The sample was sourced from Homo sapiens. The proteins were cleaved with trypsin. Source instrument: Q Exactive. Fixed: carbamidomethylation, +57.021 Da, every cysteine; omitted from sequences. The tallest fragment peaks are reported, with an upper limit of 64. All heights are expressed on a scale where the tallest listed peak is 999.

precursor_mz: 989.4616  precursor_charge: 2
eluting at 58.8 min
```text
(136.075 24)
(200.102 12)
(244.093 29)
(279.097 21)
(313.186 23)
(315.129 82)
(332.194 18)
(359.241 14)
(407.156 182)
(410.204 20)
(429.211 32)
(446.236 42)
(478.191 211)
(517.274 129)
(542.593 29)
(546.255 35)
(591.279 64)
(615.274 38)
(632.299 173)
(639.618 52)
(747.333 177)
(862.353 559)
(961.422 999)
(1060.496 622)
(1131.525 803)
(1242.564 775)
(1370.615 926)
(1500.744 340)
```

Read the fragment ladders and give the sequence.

With a charge of 2+, the precursor at m/z 989.4616 amounts to 1976.909 Da as a neutral molecule.

y ladder, read from the C-terminal end, beginning with water plus a proton (19.018):
y(n) 332.194: +313.176 = a gap of unknown composition
y(n) 446.236: +114.042 = N
y(n) 517.274: +71.038 = A
y(n) 632.299: +115.025 = D
y(n) 747.333: +115.034 = D
y(n) 862.353: +115.020 = D
y(n) 961.422: +99.069 = V
y(n) 1060.496: +99.074 = V
y(n) 1131.525: +71.029 = A
y(n) 1500.744: +369.219 = a gap of unknown composition
The gap from the last y ion to the whole peptide (MH+) is 477.17, which corresponds to a gap of unknown composition

b series, reading in from the N-terminus, initial value a proton (1.007):
b2 279.097: +278.090 = a gap that could be D + Y, or F + M, or M + M(+15.99)
b3 407.156: +128.059 = Q
b4 478.191: +71.035 = A
b5 591.279: +113.088 = L/I

Joining the ladders at b 591.279 and y 1131.525: 256.12 = a mass that would fit Q + Q

Reading, N- to C-terminus: [278.090 Da]QAL[256.12 Da]AVVDDDAN[313.176 Da] (unresolved stretches are given as masses). L stands for leucine or isoleucine, which have the same mass.

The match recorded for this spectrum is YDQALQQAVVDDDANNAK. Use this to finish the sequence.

- YD: calculated 278.090, observed 278.090
- QQ: calculated 256.117, observed 256.12
- NAK: calculated 313.175, observed 313.176
The whole peptide comes to 1976.908 Da, against 1976.909 measured.

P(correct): 99%
Assigned peaks:
m/z 136.075: Imm-Y
m/z 200.102: int QA
m/z 244.093: int DQ
m/z 279.097: b2
m/z 313.186: int QAL
m/z 315.129: int DQA
m/z 332.194: y3
m/z 407.156: b3
m/z 429.211: y4-17
m/z 446.236: y4
m/z 478.191: b4
m/z 517.274: y5
m/z 591.279: b5
m/z 615.274: y6-17
m/z 632.299: y6
m/z 747.333: y7
m/z 862.353: y8
m/z 961.422: y9
m/z 1060.496: y10
m/z 1131.525: y11
m/z 1242.564: y12-17
m/z 1370.615: y13-17
m/z 1500.744: y14